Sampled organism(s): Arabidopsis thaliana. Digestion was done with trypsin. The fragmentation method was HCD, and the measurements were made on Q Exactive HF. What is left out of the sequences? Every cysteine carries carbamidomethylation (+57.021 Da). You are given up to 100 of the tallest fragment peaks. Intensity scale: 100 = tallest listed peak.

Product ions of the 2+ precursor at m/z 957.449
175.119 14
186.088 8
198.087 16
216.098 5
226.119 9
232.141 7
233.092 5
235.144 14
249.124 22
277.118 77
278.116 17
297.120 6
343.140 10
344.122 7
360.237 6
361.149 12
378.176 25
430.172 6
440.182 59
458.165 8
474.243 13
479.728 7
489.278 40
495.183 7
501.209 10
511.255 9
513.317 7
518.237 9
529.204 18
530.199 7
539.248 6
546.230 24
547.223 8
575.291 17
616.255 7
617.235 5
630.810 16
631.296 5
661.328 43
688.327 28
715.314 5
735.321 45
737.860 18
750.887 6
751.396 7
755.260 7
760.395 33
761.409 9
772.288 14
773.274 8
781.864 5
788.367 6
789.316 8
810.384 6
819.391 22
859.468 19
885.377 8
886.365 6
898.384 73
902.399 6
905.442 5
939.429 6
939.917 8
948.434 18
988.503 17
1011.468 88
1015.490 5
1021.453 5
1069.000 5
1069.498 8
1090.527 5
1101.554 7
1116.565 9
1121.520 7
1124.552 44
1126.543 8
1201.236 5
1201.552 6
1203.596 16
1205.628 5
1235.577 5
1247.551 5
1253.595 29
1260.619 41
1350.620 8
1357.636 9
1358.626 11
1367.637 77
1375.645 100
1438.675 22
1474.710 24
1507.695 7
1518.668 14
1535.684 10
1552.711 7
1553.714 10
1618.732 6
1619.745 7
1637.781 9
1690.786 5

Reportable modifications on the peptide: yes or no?
Negative.

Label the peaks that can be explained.
249.124 a2
277.118 b2
360.237 y3
440.182 b3
489.278 y4
511.255 a4
539.248 b4
661.328 y6
688.327 y13^2+
737.860 y14^2+
760.395 y7
810.384 y15-H2O^2+
819.391 y15^2+
859.468 y8
948.434 parent-H2O^2+
988.503 y9
1357.636 y13-H2O
1358.626 y13-NH3
1375.645 y13
1474.710 y14
1637.781 y15

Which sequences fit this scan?
FEYVNGSEEVVGDERGK, high, 99%

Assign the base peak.
The ion y13 gives the peak at m/z 1375.645; it corresponds to the last 13 residues (NGSEEVVGDERGK), charge 1+.

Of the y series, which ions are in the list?
y3, y4, y6, y7, y8, y9, y13, y14 and y15.

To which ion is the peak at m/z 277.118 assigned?
m/z 277.118 is b2: the first 2 residues (FE), charge 1+.